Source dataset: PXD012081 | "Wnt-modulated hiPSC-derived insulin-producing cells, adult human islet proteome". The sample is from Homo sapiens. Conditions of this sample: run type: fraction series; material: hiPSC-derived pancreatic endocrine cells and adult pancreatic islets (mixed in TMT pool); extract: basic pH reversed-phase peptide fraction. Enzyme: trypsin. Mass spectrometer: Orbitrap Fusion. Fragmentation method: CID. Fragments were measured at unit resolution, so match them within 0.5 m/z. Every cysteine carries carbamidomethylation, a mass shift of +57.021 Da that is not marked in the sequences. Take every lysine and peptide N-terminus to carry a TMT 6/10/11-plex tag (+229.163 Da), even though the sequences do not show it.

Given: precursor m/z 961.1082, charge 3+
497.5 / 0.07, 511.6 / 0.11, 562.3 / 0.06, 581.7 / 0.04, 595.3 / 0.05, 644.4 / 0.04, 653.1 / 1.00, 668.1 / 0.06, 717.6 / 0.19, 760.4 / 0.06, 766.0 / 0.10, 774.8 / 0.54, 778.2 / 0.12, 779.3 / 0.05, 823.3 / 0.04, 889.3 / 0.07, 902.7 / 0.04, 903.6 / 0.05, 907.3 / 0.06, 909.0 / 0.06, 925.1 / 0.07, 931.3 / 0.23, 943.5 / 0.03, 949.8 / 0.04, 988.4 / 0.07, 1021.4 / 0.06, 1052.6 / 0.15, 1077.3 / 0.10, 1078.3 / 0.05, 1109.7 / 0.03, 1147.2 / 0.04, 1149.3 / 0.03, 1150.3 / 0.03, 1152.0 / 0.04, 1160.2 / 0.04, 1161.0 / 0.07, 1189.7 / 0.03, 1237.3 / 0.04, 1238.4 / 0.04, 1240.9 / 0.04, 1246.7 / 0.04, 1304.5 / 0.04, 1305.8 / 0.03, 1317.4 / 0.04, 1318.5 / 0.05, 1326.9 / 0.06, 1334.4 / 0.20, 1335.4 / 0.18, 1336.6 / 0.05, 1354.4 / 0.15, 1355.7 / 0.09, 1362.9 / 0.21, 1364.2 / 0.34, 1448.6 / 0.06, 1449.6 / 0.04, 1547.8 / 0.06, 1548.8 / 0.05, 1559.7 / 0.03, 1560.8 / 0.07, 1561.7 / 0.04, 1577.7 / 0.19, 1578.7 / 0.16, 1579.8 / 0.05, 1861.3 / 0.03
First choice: CNCKPADENPCGLESECLNR
Reliability: firm, 99%
Modifications: only the fixed ones
Precursor mass error: -0.0 ppm
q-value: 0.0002
Protein: Histone-lysine N-methyltransferase NSD3 (NSD3, Q9BZ95)
Position in protein: 1098-1117
Species: Homo sapiens
Measured neutral mass: 2880.303 Da
Residues the ladder does not order: N2-K4, P5-A6, P10-C11, G12-L13, S15-N19
Matched peaks:
511.6 b4++
595.3 b6++
653.1 b7++
717.6 b8++
774.8 b9++
778.2 y6+
779.3 y6+ iso1
889.3 y7-H2O+
907.3 y7+
931.3 b12++ or y16++
1021.4 b4+
1052.6 b14++
1077.3 y9+
1078.3 y9+ iso1
1246.7 y19++
1304.5 b7+
1317.4 y11-NH3+
1334.4 y11+
1335.4 y11+ iso1
1354.4 b19++
1448.6 y12+
1449.6 y12+ iso1
1577.7 y13+
1578.7 y13+ iso1